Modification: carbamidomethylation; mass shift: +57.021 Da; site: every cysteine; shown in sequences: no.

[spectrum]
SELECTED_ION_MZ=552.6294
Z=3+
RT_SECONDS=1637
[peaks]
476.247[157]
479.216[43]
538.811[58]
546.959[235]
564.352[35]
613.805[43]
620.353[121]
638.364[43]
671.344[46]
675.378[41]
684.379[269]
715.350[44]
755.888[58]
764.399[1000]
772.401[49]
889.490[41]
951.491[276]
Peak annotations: 564.35 [y4], 538.81 [y9++], 620.35 [y10++ +Y], 684.38 [y11++ +Q], 764.40 [y12++ +C], 675.38 [y5-H2O], 889.49 [y7-NH3], 755.89 [y12-NH3++], 546.96 [precursor-NH3+++]
Best candidate: KCQYAVRGELYLR (0.90)
Mods: only the fixed ones
Formula: C73H118N22O20S
Calculated mass: 1654.8613 Da
Error: +3.0 ppm
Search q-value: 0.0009
Protein match: Glutamate--glyoxylate aminotransferase 1 (GGAT1, Q9LR30)
Taxon: Arabidopsis thaliana

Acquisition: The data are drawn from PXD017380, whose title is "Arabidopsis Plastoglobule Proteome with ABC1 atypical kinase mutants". Organism of origin: Arabidopsis thaliana. Thylakoids pelleted from leaf homogenate; plastoglobules released by sonication and floated on sucrose, lyophilized; SDS-PAGE, lanes cut into 7 or 9 slices, in-gel trypsin digestion; label-free nano-LC-MS/MS on Q Exactive. Sample details: strain: Col-0; time: 2.5 weeks growth; medium: soil, 16 hour photoperiod. Peptides were produced with trypsin as the protease. Instrument used: Q Exactive.